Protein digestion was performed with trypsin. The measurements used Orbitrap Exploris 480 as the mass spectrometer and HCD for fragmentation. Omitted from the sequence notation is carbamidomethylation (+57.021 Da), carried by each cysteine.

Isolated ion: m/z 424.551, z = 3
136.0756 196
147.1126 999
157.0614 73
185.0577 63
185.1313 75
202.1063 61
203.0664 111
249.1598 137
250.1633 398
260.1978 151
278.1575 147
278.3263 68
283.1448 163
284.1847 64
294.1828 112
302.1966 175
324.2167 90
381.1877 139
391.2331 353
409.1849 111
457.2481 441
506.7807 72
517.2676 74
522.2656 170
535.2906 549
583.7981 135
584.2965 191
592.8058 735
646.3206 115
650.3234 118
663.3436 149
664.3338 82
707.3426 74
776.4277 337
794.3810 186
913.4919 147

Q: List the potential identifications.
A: SN(deam)GVHLQGSPFK 99%

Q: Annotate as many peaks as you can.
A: y1 +K (147.1126); y2 +F (294.1828); y3 +P (391.2331); y5 +GS (535.2906); y6 +Q (663.3436); y7 +L (776.4277); y8 +H (913.4919); y8++ (457.2481); y9++ +V (506.7807); y11++ +N(deam)G (592.8058); b2 +SN(deam) (203.0664); b8 (794.3810); y5-H2O (517.2676); y6-NH3 (646.3206); y11-H2O++ (583.7981); y11-NH3++ (584.2965); b2-H2O (185.0577); internal-N(deam)GVH (409.1849)

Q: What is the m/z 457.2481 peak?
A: The identity of the m/z 457.2481 peak is y8++: the last 8 residues (HLQGSPFK), charge 2+.

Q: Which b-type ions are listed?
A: b2 and b8.